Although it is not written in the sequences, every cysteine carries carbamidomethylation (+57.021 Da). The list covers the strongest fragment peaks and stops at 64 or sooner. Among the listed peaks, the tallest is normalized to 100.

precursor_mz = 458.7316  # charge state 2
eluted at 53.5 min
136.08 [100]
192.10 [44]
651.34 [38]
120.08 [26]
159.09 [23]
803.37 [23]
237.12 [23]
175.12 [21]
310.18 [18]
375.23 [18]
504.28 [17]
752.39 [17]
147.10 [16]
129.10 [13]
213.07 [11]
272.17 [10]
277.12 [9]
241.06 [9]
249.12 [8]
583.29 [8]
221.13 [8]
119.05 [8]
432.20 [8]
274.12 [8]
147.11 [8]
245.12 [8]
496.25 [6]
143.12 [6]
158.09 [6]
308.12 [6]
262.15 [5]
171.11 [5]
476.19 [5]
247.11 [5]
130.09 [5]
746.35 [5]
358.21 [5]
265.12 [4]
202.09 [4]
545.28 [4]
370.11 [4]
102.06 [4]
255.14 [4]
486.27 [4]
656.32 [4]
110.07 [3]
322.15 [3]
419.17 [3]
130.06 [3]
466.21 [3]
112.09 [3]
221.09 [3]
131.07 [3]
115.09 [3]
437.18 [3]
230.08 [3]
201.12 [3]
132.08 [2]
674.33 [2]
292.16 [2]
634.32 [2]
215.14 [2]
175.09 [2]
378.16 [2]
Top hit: IGYSWYK (0.99)
Molecular formula: C46H61N9O11; Monoisotopic mass: 915.4491 Da; Share of listed intensity explained: 37%; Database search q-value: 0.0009; From protein: Cell adhesion molecule CEACAM6 (CEACAM6, P40199); Taxon: Homo sapiens; Measured neutral mass: 915.449 Da; Residues the ladder does not order: none
Interpreted peaks: y1-18 (129.10); y1-17 (130.09); imm(Y) (136.08); a2 (143.12); y1 (147.11); imm(W) (159.09); b2 (171.11); y2-18 (292.16); int(GYS) (308.12); y2 (310.18); int(YSW-18) (419.17); int(YSW) (437.18); y3 (496.25); y4 (583.29); y5 (746.35); y6 (803.37)
Probable co-eluting peptide: YTFELSR [z=2] - y1 (175.12); y2 (262.15); b2 (265.12); y3 (375.23); y4 (504.28); y5 (651.34); y6 (752.39)

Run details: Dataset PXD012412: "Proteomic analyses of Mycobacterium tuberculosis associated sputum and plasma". Species in the dataset: Mycobacterium tuberculosis and Homo sapiens. Recorded for this sample: extract: FASP tryptic digest. The enzyme used for digestion was trypsin. Instrument used: Q Exactive. Fragmentation used: HCD.